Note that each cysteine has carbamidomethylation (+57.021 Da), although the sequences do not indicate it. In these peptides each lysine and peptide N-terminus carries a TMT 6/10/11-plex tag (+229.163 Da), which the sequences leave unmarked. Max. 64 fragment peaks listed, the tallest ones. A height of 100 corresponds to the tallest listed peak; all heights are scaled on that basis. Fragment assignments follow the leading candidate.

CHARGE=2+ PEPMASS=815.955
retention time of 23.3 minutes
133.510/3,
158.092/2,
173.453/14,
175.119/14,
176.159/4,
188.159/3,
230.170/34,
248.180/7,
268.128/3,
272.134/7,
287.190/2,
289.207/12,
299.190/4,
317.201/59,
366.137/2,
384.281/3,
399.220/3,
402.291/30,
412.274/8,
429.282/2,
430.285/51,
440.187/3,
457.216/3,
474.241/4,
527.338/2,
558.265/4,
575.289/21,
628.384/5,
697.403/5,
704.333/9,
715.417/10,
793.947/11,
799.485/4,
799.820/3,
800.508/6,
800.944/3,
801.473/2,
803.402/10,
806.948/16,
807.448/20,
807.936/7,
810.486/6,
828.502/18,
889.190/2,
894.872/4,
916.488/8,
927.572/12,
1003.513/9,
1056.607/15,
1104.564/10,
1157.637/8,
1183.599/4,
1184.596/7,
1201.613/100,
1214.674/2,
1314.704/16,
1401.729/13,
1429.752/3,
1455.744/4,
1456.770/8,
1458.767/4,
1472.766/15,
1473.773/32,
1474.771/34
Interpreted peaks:
| m/z | ion |
|---|---|
| 1201.613 | y11 |
| 317.201 | b1 |
| 430.285 | b2 |
| 230.170 | intact tag |
| 402.291 | a2 |
| 575.289 | y5 |
| 807.448 | p-NH3²⁺ |
| 828.502 | b6 |
| 1314.704 | y12 |
| 806.948 | p-H2O²⁺ |
| 1056.607 | b8 |
| 175.119 | y1 |
| 927.572 | b7 |
| 289.207 | a1 |
| 715.417 | b5 |
| 1104.564 | y10 |
| 803.402 | y7 |
| 1003.513 | y9 |
| 704.333 | y6 |
| 916.488 | y8 |
| 1456.770 | b12 |
| 412.274 | b2-H2O |
| 272.134 | y2-NH3 |
| 1184.596 | y11-NH3 |
| 800.508 | a6 |
| 810.486 | b6-H2O |
| 697.403 | b5-H2O |
| 628.384 | b4 |
| 474.241 | y4 |
| 558.265 | y5-NH3 |
| 1183.599 | y11-H2O |
| 399.220 | int. LPTS |
| 457.216 | y4-NH3 |
| 527.338 | b3 |
| 1214.674 | b10 |
| 158.092 | y1-NH3 |
Rank 1: SLPTSLVETGQNR
Confidence: 99%
Modified residues: only the fixed ones
Theoretical neutral mass: 1629.8889 Da
Share of listed intensity explained: 73%
Backbone bonds with an ion: 11 of 12
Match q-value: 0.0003
Order taken from the database: Q11-N12

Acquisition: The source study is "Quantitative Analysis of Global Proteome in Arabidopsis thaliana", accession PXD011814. Organism(s): Arabidopsis thaliana. Sample details: material: seedling. The peptides come from proteins digested with trypsin. Setup: Q Exactive, HCD.